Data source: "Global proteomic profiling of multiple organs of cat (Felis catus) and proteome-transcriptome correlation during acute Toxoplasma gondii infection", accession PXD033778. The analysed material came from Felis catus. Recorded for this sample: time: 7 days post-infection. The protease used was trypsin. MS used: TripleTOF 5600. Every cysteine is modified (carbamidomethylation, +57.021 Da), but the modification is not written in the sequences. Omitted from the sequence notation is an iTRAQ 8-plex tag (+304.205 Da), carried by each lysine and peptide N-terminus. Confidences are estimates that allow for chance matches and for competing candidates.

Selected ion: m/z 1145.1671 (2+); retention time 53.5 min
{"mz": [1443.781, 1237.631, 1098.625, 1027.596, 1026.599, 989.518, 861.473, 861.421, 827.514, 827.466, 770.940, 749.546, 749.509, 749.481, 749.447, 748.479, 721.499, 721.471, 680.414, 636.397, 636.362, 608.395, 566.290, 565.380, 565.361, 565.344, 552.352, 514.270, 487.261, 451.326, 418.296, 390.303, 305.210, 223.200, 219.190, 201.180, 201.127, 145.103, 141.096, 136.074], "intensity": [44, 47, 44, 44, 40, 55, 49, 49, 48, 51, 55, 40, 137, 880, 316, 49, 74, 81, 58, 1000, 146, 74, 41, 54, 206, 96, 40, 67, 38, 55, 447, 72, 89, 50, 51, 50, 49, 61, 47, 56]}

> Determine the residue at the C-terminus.
K, lysine.

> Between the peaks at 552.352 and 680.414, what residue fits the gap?
The separation is 128.062, consistent with glutamine (Q) at residue mass 128.059.

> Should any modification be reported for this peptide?
No, nothing to report.

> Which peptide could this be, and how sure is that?
IFAIPPTFASIFQTK (confidence 99%)

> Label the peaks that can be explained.
305.210 [whole tag], 390.303 [a1+], 418.296 [b1+], 451.326 [y1+], 552.352 [y2+], 565.361 [b2+], 608.395 [a3+], 636.397 [b3+], 680.414 [y3+], 749.481 [b4+], 770.940 [y11++], 827.466 [y12++], 1027.596 [y6+], 1098.625 [y7+], 1443.781 [y10+]

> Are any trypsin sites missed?
Count: 0.